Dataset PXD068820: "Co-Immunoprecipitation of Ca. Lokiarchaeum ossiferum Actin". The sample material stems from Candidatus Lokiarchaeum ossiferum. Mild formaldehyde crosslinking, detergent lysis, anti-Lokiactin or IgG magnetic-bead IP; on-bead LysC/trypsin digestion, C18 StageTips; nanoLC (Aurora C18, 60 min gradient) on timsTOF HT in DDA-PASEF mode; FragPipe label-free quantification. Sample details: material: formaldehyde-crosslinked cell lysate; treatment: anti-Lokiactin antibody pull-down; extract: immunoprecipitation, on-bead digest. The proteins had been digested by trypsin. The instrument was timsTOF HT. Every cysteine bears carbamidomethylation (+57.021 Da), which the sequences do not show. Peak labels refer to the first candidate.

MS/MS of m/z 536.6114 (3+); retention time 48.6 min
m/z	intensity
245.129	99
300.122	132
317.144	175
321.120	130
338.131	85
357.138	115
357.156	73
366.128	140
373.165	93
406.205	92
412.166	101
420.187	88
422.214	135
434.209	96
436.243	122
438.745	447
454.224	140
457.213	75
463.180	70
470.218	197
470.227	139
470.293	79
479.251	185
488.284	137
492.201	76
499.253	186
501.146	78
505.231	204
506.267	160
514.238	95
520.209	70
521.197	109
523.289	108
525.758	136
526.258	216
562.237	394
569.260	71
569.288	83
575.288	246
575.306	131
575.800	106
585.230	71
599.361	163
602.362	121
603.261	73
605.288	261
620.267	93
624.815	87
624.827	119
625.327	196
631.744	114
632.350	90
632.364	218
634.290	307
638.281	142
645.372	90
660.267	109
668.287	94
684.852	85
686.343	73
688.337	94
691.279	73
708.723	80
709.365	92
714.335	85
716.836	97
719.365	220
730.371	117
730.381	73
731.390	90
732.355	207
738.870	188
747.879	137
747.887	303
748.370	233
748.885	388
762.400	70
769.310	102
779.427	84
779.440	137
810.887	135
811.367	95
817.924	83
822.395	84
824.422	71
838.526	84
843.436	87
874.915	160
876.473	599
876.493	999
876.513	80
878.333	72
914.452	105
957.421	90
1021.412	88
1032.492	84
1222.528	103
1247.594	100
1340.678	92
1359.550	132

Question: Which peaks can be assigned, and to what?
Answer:
438.745  y7^2
470.227  b5
488.284  y8^2
632.364  y5
714.335  b7-H2O
719.365  y12^2
732.355  b7
738.870  y13-H2O^2
747.879  y13^2
762.400  y6-NH3
779.427  y6
876.473  y7
1340.678  y11

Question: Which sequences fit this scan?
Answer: IGPSDYVPFLEDKK
Reliability: near certain

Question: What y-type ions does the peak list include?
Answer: y5, y6, y7, y8, y11, y12 and y13.

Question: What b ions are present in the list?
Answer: b5 and b7.

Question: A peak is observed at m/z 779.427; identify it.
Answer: mz=779.427; ion=y6; description=the last 6 residues (FLEDKK), charge 1+